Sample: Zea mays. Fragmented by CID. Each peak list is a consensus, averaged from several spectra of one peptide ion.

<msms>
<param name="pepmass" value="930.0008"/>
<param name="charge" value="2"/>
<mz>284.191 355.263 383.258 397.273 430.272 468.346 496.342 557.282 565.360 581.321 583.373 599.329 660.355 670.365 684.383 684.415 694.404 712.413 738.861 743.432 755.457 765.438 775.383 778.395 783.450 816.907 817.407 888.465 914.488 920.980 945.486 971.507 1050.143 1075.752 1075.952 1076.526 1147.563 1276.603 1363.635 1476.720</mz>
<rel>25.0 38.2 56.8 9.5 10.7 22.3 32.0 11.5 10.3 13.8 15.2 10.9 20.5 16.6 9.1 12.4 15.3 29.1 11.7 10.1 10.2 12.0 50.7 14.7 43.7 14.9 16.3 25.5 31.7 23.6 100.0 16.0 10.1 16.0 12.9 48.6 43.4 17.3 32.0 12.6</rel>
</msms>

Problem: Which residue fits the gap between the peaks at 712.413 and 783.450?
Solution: The gap comes to 71.037. The residue that fits is alanine (A), residue mass 71.037.

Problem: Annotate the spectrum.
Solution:
y4+	430.272
y6+	660.355
y7+	775.383
y8+	888.465
y9+	945.486
y10+	1076.526
y11+	1147.563
y12+	1276.603
y13+	1363.635
y14+	1476.720
y14++	738.861
y16++	816.907
b3+	284.191
b4+	383.258
b5+	496.342
b6+	583.373
b7+	712.413
b8+	783.450
b9+	914.488
b10+	971.507
b6-H2O+	565.360
b7-H2O+	694.404
b8-H2O+	765.438
a4+	355.263
a5+	468.346
a7+	684.415
a8+	755.457
precursor-H2O++	920.980
y16++ isotope	817.407

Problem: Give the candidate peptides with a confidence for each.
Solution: LLGVLSEAMGLDTEALAR
Probability: 0.99

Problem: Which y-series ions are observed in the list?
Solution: y4, y6, y7, y8, y9, y10, y11, y12, y13, y14 and y16.

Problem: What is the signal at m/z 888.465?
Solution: The peak at m/z 888.465 comes from y8+, that is, the last 8 residues (LDTEALAR), charge 1+.

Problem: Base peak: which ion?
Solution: The peak at m/z 945.486 is assigned to y9+, which represents the last 9 residues (GLDTEALAR), charge 1+.